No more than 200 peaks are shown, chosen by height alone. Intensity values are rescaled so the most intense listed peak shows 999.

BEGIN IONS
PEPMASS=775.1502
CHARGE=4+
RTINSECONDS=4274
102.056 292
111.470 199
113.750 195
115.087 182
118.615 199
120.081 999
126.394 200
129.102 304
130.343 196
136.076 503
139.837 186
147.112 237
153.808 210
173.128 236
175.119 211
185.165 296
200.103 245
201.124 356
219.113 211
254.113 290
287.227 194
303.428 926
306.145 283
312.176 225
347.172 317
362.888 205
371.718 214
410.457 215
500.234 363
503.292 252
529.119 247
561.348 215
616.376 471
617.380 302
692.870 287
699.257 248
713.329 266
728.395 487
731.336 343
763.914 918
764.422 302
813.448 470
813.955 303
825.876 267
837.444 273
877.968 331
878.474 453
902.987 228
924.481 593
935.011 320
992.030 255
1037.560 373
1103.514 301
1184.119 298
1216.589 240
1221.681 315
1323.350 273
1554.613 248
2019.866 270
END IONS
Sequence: LSESWQPSSLDIEVAAYALLSHFLQHR
Reliability: firm, 99%
Other candidates: none in contention
Chemical formula: C141H213N37O42
Theoretical neutral mass: 3096.5669 Da
Precursor error: +1.6 ppm
Bonds covered: 14 of 26
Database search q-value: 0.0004
Measured neutral mass: 3096.572 Da
Stretches of unproven order: L1-S2, E3-Q6, P7-L10, D11-I12, A18-L19, H22-Q25
What each peak is: F immonium = 120.081, y13²⁺ = 763.914, y7 = 924.481, Y immonium = 136.076, y12²⁺ = 728.395, y14²⁺ = 813.448, y15²⁺ iso1 = 878.474, y8 = 1037.560, int(PSSLD) = 500.234, b2 = 201.124, b6 = 731.336, y15²⁺ = 877.968, y10 = 1221.681, y14²⁺ iso1 = 813.955, y13²⁺ iso1 = 764.422, y21²⁺ = 1184.119, E immonium = 102.056, y11²⁺ = 692.870, int(AAY) = 306.145, y6 = 837.444, b6-H2O = 713.329, y17²⁺ = 992.030, a2 = 173.128, y2 = 312.176, y1 = 175.119

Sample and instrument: For digestion, trypsin was used. Instrument of acquisition: Q Exactive HF-X.